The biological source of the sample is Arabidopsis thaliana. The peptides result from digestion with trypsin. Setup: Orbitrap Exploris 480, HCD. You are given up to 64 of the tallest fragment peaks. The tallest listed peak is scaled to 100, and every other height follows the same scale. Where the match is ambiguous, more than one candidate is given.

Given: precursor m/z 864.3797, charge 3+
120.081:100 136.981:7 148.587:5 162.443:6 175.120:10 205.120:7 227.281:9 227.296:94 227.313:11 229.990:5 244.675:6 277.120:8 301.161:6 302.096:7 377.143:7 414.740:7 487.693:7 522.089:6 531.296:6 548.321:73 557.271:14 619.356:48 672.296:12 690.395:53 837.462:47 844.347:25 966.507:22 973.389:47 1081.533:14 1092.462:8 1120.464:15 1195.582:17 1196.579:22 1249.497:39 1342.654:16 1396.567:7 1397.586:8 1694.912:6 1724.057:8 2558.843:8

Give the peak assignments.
[(120.081, "Imm-F"), (175.120, "y1"), (277.120, "int EF"), (301.161, "a3"), (302.096, "int EDG"), (377.143, "int FND"), (531.296, "y4-NH3"), (548.321, "y4"), (557.271, "b5"), (619.356, "y5"), (672.296, "b6"), (690.395, "y6"), (837.462, "y7"), (844.347, "b8"), (966.507, "y8"), (973.389, "b9"), (1081.533, "y9"), (1092.462, "a10"), (1120.464, "b10"), (1195.582, "y10"), (1196.579, "y10 13C"), (1249.497, "b11"), (1342.654, "y11"), (1396.567, "b12")]

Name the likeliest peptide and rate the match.
GRDVEDGDEFEFNDEFAAPLYR
Assignment confidence: 99%